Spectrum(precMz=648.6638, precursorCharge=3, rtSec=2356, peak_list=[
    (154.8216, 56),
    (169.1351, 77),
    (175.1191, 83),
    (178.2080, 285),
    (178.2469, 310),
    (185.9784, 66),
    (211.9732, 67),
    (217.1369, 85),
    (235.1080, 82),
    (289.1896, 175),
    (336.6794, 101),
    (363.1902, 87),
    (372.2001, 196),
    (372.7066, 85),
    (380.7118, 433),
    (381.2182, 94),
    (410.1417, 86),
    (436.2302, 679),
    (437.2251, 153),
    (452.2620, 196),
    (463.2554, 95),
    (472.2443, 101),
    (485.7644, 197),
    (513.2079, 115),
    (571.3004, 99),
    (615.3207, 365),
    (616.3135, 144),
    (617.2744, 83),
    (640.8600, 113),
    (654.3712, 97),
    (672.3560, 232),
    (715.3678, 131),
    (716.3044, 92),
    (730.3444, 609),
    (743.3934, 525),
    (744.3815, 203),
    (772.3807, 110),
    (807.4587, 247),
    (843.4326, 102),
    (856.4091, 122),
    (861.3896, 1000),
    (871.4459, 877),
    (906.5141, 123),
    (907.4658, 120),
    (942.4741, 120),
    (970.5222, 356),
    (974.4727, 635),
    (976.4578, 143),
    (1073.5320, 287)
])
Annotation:
y3 +AAK	289.19
y5 +YY	615.32
y6 +D	730.34
y7 +M	861.39
y8 +L	974.47
b6	672.36
b6++	336.68
b7 +A	743.39
b7++	372.20
b8 +Q	871.45
b8++	436.23
b9 +V	970.52
b9++	485.76
b8-CH4SO	807.46
int(YA)	235.11
int(MDY)	410.14
Plausible peptides:
1. VM[Oxidation]RPATAQVLMDYYAAK, almost certain, 99%
Modifications: oxidation on M2 | Elemental formula: C86H138N22O25S2 | Calculated monoisotopic mass: 1942.9645 Da | Precursor error: +2.6 ppm | Explained intensity: 59% | Bonds covered: 8 of 16 | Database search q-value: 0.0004

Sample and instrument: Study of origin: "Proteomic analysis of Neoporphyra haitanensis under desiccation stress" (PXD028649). Sample from Pyropia haitanensis. For digestion, trypsin was used. Fragment spectra were generated by HCD and measured on Orbitrap Fusion Lumos.